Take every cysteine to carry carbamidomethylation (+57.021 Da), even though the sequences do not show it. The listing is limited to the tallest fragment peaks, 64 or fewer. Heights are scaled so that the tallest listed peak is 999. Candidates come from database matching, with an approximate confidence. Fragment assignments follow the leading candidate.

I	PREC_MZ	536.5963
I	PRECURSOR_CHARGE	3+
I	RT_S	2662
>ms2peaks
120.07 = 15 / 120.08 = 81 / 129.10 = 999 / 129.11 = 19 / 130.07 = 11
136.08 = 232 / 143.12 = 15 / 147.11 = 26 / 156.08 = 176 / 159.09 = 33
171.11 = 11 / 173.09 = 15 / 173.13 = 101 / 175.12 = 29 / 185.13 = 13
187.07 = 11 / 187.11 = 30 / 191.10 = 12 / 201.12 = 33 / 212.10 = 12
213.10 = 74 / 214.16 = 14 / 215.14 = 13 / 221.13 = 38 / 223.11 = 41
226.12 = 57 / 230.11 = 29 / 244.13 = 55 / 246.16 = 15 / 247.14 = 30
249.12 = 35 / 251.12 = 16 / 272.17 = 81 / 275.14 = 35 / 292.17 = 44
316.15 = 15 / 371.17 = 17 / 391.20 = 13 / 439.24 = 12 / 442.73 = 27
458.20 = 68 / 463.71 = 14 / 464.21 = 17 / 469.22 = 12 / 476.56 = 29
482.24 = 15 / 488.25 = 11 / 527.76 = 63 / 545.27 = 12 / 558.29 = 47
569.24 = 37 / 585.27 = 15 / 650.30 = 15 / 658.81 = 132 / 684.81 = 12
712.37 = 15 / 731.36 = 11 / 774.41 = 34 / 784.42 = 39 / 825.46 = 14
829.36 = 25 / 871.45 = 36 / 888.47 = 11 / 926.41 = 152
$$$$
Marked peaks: 156.08 is y_1 +H | 213.10 is y_2 +G | 371.17 is y_4 +GT | 458.20 is y_5 +S | 829.36 is y_8 +GWQ | 926.41 is y_9 +P | 463.71 is y_9++ | 527.76 is y_10++ +K | 585.27 is y_11++ +D | 658.81 is y_12++ +F | 482.24 is y_13+++ +K | 292.17 is b_2 +YK | 439.24 is b_3 +F | 569.24 is y_6-NH3 | 650.30 is y_12-NH3++ | 275.14 is b_2-NH3 | 391.20 is KFD internal | 488.25 is FDKP internal | 120.08 is immonium F | 136.08 is immonium Y | 159.09 is immonium W
Proposed peptide: YKFDKPGWQSGTGH
Estimated confidence: 99%
Other contenders: none
Modifications: none | Precursor mass error: +8.8 ppm | Intensity explained: 37% | Backbone bonds with an ion: 10 of 13 | Protein: SCP domain-containing protein (NEMVEDRAFT_v1g196778, A7RGC8) | Position in protein: 86-99

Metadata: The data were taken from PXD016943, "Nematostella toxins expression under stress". Species of origin: Nematostella vectensis. Experimental condition: material: whole polyps (3 females pooled); strain: North Carolina population; treatment: control (20 °C, normal conditions). The proteins had been digested by trypsin. Spectra were acquired by HCD fragmentation; the instrument was Q Exactive.